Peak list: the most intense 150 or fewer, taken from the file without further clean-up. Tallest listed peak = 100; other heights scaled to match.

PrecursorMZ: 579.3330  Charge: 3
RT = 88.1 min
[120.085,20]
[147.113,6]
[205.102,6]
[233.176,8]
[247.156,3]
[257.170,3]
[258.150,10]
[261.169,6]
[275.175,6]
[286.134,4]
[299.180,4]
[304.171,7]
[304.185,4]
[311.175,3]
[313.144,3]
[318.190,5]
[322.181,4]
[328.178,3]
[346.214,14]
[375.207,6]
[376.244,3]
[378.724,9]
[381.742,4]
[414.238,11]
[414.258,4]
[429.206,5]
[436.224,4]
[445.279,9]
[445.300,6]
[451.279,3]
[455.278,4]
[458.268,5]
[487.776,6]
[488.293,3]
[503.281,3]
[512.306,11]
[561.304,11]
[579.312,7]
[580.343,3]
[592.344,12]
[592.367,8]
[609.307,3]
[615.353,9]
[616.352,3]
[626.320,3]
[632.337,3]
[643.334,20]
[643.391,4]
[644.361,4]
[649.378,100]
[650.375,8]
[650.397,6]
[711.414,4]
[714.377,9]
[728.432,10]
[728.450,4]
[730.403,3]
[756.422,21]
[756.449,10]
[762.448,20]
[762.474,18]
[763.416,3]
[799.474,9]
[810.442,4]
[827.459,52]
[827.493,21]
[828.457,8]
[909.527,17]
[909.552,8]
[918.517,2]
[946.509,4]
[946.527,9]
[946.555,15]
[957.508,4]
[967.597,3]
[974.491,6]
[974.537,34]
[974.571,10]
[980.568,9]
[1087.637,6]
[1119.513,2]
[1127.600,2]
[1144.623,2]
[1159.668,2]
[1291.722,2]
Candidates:
1. NGRLAMLAFLGFVAQK, 99%
PTMs: none
Formula: C80H130N22O19S
Mass error: +9.7 ppm
Backbone bonds with an ion: 12 of 15
Source protein: Chlorophyll a-b binding protein, chloroplastic (LhcI-4, Q75VY7)
Protein positions: 195-210
Ion assignments: 147.11: y1+, 258.15: y2-NH3+, 275.18: y2+, 304.17: internal GFV, 328.18: b3+, 346.21: y3+, 375.21: internal GFVA, 414.24: b8++, 445.28: y4+, 487.78: b9++, 512.31: b5+, 592.34: y5+, 626.32: b6-NH3+, 632.34: y6-NH3+, 643.33: b6+, 649.38: y6+, 650.38: y6+ isotope, 728.43: a7+, 756.42: b7+, 762.45: y7+, 810.44: b8-NH3+, 827.46: b8+, 828.46: b8+ isotope, 909.53: y8+, 957.51: b9-NH3+, 974.54: b9+, 980.57: y9+, 1087.64: b10+, 1127.60: b11-NH3+, 1144.62: b11+, 1291.72: b12+

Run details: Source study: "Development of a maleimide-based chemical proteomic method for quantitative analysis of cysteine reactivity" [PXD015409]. The sample was taken from Chlamydomonas reinhardtii. Sample details: strain: CC-2895 6145c mt-; genotype: wild type; material: cells; medium: Tris-acetate-phosphate (TAP); time: mid-log phase; treatment: N-propargylmaleimide labelling. The digest was prepared with trypsin. Which instrument? TripleTOF 5600.